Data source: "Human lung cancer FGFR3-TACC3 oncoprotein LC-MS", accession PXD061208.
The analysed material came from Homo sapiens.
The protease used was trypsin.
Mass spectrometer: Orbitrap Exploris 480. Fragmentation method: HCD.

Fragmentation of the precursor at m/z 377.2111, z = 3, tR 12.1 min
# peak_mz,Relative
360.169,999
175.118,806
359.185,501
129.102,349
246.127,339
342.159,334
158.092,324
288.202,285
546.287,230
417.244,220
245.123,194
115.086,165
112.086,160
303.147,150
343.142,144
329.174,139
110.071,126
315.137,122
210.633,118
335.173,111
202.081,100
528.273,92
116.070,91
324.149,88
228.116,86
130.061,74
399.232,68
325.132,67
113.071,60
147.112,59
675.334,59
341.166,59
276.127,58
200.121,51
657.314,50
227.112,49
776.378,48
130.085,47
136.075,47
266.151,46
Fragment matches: 175.118: y1 | 288.202: y2 | 417.244: y3 | 546.287: y4 | 675.334: y5 | 776.378: y6 | 129.102: b2^2 | 158.092: y1-NH3 | 399.232: y3-H2O | 200.121: y3-H2O^2 | 528.273: y4-H2O | 657.314: y5-H2O | 112.086: imm. R-NH3
Top candidate: KKPTEEEIR
Assignment confidence: firm, 99%
Mods: none | Chemical formula: C48H84N14O17 | Calculated monoisotopic mass: 1128.6139 Da | Precursor error: -2.1 ppm | Backbone bonds with an ion: 7 of 8 | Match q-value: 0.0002 | Species: Homo sapiens | Measured neutral mass: 1128.611 Da | Order not fixed by the main ion series: none